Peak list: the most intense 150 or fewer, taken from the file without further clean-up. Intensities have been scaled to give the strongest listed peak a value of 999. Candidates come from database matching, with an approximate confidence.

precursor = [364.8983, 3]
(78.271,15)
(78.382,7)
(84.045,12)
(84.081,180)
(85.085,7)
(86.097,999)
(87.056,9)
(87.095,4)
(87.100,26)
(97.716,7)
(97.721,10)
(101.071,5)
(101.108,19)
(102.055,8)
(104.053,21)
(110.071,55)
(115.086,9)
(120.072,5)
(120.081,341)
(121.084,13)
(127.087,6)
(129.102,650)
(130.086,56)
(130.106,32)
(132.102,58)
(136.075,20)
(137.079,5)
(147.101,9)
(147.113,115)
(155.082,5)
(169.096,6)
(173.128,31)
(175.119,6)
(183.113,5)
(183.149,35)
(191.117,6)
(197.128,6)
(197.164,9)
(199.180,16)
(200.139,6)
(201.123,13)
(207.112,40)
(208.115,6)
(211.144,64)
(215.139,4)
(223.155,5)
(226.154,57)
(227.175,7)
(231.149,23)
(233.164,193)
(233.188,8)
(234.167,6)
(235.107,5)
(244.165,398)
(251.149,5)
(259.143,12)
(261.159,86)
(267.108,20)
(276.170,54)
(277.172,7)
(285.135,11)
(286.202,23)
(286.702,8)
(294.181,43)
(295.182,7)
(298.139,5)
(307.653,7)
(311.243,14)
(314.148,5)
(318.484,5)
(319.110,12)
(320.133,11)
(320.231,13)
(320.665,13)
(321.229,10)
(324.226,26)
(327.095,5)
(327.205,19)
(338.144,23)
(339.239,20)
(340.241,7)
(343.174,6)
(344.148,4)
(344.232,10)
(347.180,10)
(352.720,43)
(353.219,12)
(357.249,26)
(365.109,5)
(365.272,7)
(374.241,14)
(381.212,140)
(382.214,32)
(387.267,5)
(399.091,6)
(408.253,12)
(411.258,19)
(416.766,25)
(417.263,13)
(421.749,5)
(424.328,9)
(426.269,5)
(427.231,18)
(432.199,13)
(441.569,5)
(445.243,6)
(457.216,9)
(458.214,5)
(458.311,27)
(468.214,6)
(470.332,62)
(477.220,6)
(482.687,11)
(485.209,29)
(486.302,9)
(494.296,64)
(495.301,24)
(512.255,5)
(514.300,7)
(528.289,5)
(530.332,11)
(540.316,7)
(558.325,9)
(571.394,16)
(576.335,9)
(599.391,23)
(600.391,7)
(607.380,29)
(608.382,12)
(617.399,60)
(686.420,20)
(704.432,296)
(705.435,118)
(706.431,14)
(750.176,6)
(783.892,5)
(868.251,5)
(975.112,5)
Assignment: LFKPLISFK (confident, 99%)
Theoretical neutral mass: 1091.6743 Da; Error: -1.1 ppm; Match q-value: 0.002; Species: Homo sapiens; Termini: one end was not made by the enzyme
Peak identities: 84.08 [immonium K-NH3], 85.09 [immonium K-NH3 isotope], 86.10 [immonium L/I], 87.10 [immonium L/I isotope], 101.11 [immonium K], 120.08 [immonium F], 121.08 [immonium F isotope], 129.10 [y1-H2O], 130.09 [y1-NH3], 130.11 [y1-H2O isotope], 147.11 [y1], 173.13 [int. IS-CO], 183.11 [int. IS-H2O], 183.15 [int. PL-CO], 199.18 [int. LI-CO], 201.12 [int. IS], 207.11 [int. SF-CO], 208.12 [int. SF-CO isotope], 211.14 [int. PL], 226.15 [int. KP], 227.18 [int. LI], 233.16 [a2], 234.17 [a2 isotope], 235.11 [int. SF], 261.16 [b2], 276.17 [y2-H2O], 277.17 [y2-H2O isotope], 294.18 [y2], 295.18 [y2 isotope], 324.23 [int. PLI], 327.21 [y8 3+], 339.24 [int. KPL], 340.24 [int. KPL isotope], 352.72 [y6 2+], 353.22 [y6 2+ isotope], 381.21 [y3], 382.21 [y3 isotope], 408.25 [y7-NH3 2+], 411.26 [int. PLIS], 416.77 [y7 2+], 458.31 [a4], 486.30 [b4], 494.30 [y4], 495.30 [y4 isotope], 558.33 [int. PLISF], 571.39 [a5], 599.39 [b5], 600.39 [b5 isotope], 607.38 [y5], 608.38 [y5 isotope], 686.42 [y6-H2O], 704.43 [y6], 705.44 [y6 isotope]

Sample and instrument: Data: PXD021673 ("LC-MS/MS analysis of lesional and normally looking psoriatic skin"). The sample material stems from Homo sapiens. Sample details: material: healthy skin; clinical group: healthy volunteer. For digestion, trypsin was used. Run on Q Exactive, fragmented with HCD.